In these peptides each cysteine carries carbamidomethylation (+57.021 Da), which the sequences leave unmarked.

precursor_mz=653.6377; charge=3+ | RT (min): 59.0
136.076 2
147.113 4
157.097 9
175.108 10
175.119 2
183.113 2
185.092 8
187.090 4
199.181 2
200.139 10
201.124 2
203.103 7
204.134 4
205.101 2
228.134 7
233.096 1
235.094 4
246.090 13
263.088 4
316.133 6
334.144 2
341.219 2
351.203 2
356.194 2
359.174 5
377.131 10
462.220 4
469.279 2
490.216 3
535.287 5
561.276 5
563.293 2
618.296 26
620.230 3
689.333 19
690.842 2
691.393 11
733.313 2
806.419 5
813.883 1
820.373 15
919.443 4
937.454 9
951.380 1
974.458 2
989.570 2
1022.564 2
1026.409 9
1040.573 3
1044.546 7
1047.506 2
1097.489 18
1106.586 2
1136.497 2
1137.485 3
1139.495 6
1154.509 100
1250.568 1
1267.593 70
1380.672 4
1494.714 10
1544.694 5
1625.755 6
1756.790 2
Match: TTMMNIIGCMDRPSFGK
Estimated confidence: confident, 99%
Modifications: only the fixed ones
Precursor mass error: +1.5 ppm
Cleavages seen: 14 of 16
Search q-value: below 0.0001
Order not shown by the fragments: P13-S14
Fragment annotation: 1154.51: y10, 1267.59: y11, 1097.49: y9, 246.09: internal-MN, 691.39: y6, 1494.71: y13, 377.13: internal-MMN, 175.11: a2, 937.45: y8, 185.09: b2-H2O, 203.10: b2, 1625.76: y14, 316.13: b3-H2O, 359.17: internal-MNI, 535.29: y5, 806.42: y7, 263.09: internal-MM, 919.44: y8-H2O, 1380.67: y12, 204.13: y2, 235.09: internal-MM-CO, 147.11: y1, 1137.49: y10-NH3, 490.22: internal-MMNI, 1136.50: y10-H2O, 690.84: y12^2, 351.20: y3, 205.10: internal-TM-CO, 334.14: b3, 341.22: internal-NII, 1756.79: y15, 233.10: internal-TM, 1250.57: y11-NH3
Further peaks fit a co-eluting peptide: LGGQIVGSISGAVMAGGSQNR, charge 3, m/z 653.67; its peaks: 175.12: y1, 228.13: b3, 356.19: b4, 469.28: b5, 561.28: y5, 618.30: y6, 689.33: y7, 820.37: y8, 1040.57: b12, 1047.51: y11

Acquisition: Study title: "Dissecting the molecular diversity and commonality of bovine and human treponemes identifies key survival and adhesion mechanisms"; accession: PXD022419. Recorded for this sample: organism: Treponema phagedenis; material: cell pellet. Digestion protease: trypsin. These spectra were measured on Q Exactive.